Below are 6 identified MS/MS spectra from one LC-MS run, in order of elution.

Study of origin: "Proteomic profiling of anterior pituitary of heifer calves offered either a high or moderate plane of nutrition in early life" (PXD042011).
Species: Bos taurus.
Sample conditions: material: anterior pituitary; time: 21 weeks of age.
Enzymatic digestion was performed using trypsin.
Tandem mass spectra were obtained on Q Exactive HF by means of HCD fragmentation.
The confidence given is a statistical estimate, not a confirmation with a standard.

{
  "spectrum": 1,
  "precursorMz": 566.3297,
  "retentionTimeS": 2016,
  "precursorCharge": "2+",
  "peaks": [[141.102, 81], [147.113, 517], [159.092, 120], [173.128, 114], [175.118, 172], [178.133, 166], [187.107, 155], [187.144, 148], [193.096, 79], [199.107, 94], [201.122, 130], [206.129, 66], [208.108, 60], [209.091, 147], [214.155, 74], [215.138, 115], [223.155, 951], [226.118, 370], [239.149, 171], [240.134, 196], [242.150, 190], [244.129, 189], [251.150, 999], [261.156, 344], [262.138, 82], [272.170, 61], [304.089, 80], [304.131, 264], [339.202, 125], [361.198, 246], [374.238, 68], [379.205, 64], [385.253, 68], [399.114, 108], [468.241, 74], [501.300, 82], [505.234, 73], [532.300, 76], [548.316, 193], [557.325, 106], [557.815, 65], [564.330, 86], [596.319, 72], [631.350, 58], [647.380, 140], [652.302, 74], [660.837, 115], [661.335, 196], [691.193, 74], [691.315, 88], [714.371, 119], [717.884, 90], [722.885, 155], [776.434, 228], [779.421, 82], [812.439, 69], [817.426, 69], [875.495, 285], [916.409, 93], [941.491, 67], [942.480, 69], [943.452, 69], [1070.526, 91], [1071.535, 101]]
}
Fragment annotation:
y1	175.118
y2	272.170
y3	385.253
y4	548.316
y5	647.380
y6	776.434
y7	875.495
b2-H2O	239.149
b2-NH3	240.134
b3-NH3	339.202
b4-NH3	468.241
precursor-H2O^2+	557.325
precursor-NH3^2+	557.815
Assignment: QKVEVYLPR
Confidence in the match: almost certain, 99%
Modified residues: none
From protein: Serpin family I member 1 (SERPINI1, E1BCA5)

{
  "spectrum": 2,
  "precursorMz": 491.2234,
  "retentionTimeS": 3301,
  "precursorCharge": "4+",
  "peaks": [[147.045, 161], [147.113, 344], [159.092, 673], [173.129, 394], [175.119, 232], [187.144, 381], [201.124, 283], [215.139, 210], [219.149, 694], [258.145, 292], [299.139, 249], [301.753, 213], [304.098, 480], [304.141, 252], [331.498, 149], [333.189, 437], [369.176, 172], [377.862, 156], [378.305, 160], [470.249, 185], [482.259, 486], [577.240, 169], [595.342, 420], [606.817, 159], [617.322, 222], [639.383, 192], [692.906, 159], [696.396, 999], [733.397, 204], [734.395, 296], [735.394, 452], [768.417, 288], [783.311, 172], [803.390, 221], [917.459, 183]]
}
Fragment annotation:
y1	147.113
y2	333.189
y3	470.249
y4	617.322
y5	803.390
y6	917.459
Imm-W	159.092
Assignment: YGDNSHSQGVNWFHWK
Confidence in the match: highly likely, 90%
Modified residues: none
From protein: Tenascin (TNC, F1MRZ6)

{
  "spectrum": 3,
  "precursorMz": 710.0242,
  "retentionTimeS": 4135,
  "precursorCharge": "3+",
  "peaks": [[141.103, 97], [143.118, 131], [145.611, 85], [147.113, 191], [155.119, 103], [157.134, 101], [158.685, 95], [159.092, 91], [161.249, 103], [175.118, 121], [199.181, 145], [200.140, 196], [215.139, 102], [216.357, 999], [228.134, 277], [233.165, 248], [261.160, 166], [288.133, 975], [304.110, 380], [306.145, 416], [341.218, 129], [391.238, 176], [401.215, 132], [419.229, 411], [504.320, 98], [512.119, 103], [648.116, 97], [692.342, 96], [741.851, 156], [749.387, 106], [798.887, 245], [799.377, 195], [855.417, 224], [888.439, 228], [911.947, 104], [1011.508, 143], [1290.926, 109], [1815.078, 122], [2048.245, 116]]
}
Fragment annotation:
y1	147.113
y8	1011.508
y13^2+	741.851
y14^2+	798.887
y15^2+	855.417
y16^2+	911.947
b3	306.145
b4	419.229
b3-H2O	288.133
b4-H2O	401.215
b14-H2O^2+	749.387
internal LIN	341.218
Assignment: GTFLINLEGGDIREESSYK
Confidence in the match: highly likely, 90%
Modified residues: none
From protein: Isoleucine--tRNA ligase, mitochondrial (IARS2, G3MWG4)

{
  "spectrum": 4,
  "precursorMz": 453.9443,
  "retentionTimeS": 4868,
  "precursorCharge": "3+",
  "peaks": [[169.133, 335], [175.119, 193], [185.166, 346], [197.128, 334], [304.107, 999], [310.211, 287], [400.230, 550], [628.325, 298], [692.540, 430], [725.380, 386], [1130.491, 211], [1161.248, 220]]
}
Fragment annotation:
y1	175.119
y3	400.230
y5	628.325
y6	725.380
b3	310.211
a2	185.166
internal PV-CO	169.133
internal PV	197.128
Assignment: VLPVILPPMPQR
Confidence in the match: highly likely, 90%
Modified residues: none
From protein: Lutropin subunit beta (LHB, P04651)

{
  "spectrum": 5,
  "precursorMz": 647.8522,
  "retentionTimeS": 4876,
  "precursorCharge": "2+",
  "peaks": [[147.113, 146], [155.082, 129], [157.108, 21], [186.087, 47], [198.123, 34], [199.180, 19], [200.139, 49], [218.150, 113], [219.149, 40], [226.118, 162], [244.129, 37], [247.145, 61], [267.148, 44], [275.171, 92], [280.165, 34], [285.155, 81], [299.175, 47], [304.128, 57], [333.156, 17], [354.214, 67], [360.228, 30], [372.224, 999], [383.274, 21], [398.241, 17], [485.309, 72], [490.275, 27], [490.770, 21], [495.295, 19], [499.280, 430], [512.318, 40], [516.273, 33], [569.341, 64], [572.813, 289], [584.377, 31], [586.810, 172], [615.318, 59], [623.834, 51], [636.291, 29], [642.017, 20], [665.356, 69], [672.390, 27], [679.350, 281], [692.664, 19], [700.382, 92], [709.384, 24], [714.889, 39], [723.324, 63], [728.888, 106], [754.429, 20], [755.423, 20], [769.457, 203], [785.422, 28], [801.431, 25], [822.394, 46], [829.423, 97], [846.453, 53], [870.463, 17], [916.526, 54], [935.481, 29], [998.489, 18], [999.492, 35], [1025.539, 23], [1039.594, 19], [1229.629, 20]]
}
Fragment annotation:
y5	636.291
y6	723.324
y7	822.394
y8	935.481
b2	247.145
b3	360.228
y1-H2O	157.108
y9-NH3^2+	516.273
a2	219.149
Assignment: FVILVSGFC[Carbamidomethyl]PR
Confidence in the match: highly likely, 90%
Modified residues: carbamidomethylation on C9
From protein: Esterase OVCA2 (OVCA2, Q3SZ07)

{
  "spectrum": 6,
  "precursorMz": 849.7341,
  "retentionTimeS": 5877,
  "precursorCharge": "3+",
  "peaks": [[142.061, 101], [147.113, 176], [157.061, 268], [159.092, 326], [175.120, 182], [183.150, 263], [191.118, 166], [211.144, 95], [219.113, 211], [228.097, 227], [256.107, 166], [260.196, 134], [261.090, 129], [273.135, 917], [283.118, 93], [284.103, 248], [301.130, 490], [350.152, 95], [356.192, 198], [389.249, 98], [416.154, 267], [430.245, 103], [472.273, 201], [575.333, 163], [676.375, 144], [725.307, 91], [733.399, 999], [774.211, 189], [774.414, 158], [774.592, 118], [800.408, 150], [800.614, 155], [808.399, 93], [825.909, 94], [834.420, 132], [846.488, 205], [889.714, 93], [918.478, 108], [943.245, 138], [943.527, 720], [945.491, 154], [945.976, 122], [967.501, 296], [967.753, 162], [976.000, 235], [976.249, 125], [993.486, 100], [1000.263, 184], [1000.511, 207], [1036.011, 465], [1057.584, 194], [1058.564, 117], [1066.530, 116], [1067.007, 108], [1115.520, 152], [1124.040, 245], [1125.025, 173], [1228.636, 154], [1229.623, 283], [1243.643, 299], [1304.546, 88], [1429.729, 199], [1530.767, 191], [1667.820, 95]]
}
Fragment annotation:
y1	175.120
y3	389.249
y4	575.333
y5	676.375
y6	733.399
y7	846.488
y8	943.527
y8^2+	472.273
y9	1057.584
y11	1243.643
y12	1429.729
y13	1530.767
y14	1667.820
y14^2+	834.420
y18^2+	1066.530
y19^2+	1124.040
b2	301.130
b3	416.154
b10	1304.546
y14-NH3^2+	825.909
y16-H2O^2+	918.478
y19-NH3^2+	1115.520
b2-H2O	283.118
b2-NH3	284.103
a2	273.135
internal PI-CO	183.150
internal PI	211.144
Imm-W	159.092
Assignment: NWDFMSVHTWGENPIGTWTLR
Confidence in the match: almost certain, 99%
Modified residues: none
From protein: Neuroendocrine convertase 1 (PCSK1, Q9GLR1)